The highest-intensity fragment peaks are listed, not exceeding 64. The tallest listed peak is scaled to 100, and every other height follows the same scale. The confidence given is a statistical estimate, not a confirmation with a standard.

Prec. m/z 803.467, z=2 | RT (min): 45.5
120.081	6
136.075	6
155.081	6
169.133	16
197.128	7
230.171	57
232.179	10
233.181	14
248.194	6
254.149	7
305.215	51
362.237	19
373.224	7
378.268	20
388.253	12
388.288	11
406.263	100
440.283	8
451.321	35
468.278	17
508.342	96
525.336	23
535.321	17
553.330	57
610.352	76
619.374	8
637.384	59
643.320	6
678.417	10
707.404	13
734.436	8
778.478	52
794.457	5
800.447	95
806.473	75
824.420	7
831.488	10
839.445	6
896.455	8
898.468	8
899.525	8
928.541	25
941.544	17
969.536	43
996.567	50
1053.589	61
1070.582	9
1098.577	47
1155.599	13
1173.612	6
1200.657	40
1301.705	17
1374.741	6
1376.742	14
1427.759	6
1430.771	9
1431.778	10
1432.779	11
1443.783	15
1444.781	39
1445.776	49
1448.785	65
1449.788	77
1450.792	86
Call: [+304.2071]-TFGPVYEGK[+304.2071] (90%)
Molecular formula: C63[13C]14H118N12[15N]4O20
Calculated mass: 1604.9059 Da
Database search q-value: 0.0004
Observed mass: 1604.919 Da
Order taken from the database: none
Fragment ions: 451.32 = y1 | 508.34 = y2 | 637.38 = y3 | 800.45 = y4 | 996.57 = y6 | 1053.59 = y7 | 1200.66 = y8 | 406.26 = b1 | 553.33 = b2 | 610.35 = b3 | 707.40 = b4 | 806.47 = b5 | 969.54 = b6 | 1098.58 = b7 | 1155.60 = b8 | 619.37 = y3-18 | 535.32 = b2-18 | 378.27 = a1 | 525.34 = a2 | 778.48 = a5 | 941.54 = a6 | 1070.58 = a7 | 794.46 = precursor-18(2+) | 155.08 = int. GP | 169.13 = int. PV-28 | 197.13 = int. PV | 254.15 = int. GPV | 120.08 = Imm-F | 136.08 = Imm-Y | 305.22 = tag ion

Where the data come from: The sample is from Homo sapiens. Sample details: material: cells. The peptides come from proteins digested with trypsin. Tandem mass spectra were obtained by HCD.